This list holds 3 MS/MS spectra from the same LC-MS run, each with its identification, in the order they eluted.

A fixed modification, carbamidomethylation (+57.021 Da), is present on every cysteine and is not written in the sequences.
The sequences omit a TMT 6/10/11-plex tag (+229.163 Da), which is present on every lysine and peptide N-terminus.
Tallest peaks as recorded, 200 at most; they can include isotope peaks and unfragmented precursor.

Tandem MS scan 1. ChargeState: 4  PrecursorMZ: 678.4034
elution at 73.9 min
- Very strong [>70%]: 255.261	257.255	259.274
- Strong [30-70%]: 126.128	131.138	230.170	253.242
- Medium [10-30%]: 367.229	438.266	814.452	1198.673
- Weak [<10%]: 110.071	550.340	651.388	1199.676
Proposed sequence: HAVSEGTKAVTKYTSSK
Estimated confidence: high
Other candidates: n/a
Explained peaks: 131.138 tag reporter, 230.170 cleaved tag, 126.128 tag reporter, 367.229 b1, 438.266 b2, 814.452 y5, 651.388 y4, 550.340 y3, 110.071 imm H

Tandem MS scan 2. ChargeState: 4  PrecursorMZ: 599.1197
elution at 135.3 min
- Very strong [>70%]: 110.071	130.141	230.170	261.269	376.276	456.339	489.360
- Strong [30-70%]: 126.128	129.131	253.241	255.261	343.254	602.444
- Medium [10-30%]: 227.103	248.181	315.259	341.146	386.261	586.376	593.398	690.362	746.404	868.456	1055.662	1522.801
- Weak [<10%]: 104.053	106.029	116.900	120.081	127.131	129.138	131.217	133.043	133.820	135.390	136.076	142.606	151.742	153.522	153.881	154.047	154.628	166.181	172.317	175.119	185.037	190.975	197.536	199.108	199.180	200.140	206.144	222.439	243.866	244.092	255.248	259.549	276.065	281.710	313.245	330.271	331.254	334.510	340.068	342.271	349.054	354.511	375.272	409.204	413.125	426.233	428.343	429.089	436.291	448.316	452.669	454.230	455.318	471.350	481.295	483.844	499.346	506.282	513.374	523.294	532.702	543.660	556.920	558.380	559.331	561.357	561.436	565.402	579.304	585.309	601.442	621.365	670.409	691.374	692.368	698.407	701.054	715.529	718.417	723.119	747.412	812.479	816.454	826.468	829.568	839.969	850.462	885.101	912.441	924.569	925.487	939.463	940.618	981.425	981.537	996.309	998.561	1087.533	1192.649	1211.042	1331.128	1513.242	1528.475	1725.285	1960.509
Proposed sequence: IIHCDLKPENILLK
Estimated confidence: very high
Other candidates: n/a
Explained peaks: 230.170 cleaved tag, 110.071 imm H, 489.360 y2, 456.339 b2, 130.141 tag reporter, 376.276 y1, 602.444 y3, 129.131 tag reporter, 126.128 tag reporter, 343.254 b1, 593.398 b3, 868.456 b5, 341.146 int PEN, 315.259 a1, 1055.662 y7, 746.404 int CDLK, 227.103 int PE, 586.376 int DLK, 565.402 a3, 133.043 imm C(cam), 471.350 y2-H2O, 829.568 y5, 454.230 int PENI, 276.065 int CD, 428.343 a2, 199.108 int PE-CO, 715.529 y4, 129.138 tag reporter, 981.537 b6, 698.407 int KPEN, 413.125 int HCD, 839.969 b10++, 127.131 tag reporter, 455.318 int KP, 244.092 int EN, 747.412 int CDLK 13C

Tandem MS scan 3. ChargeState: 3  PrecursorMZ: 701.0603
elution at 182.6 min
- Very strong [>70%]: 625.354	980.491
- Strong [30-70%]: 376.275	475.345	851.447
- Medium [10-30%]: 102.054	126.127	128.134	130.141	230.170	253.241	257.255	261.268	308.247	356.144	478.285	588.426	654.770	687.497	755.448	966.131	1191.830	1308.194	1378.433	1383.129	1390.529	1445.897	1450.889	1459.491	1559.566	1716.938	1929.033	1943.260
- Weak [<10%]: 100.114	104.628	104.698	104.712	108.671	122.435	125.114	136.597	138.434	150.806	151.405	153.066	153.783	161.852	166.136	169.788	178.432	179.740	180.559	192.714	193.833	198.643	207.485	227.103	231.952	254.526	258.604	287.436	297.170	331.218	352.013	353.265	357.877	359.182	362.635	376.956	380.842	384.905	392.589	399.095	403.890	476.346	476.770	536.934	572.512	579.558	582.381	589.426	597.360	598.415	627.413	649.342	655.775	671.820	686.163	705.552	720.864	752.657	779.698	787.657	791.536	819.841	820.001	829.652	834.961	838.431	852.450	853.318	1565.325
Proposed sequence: TFFPEEISSM[+15.9949]VLVK
Estimated confidence: very high
Other candidates: n/a
Explained peaks: 980.491 b6, 625.354 b3, 851.447 b5, 475.345 y2, 376.275 y1, 588.426 y3, 130.141 tag reporter, 128.134 tag reporter, 687.497 y4, 126.127 tag reporter, 230.170 cleaved tag, 478.285 b2, 356.144 int PEE, 102.054 imm E, 597.360 a3, 331.218 b1, 476.346 y2 13C, 589.426 y3 13C, 852.450 b5 13C

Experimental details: Organism(s): Mytilus galloprovincialis. Sample conditions: run type: fraction series; material: gills; mixed conditions: control, solvent control (acetone) and TDCPP 10 µg/L at 7 and 28 days; extract: high pH reversed-phase peptide fraction; fraction: fraction 7. Proteolysis: trypsin. Data were collected on LTQ Orbitrap Elite.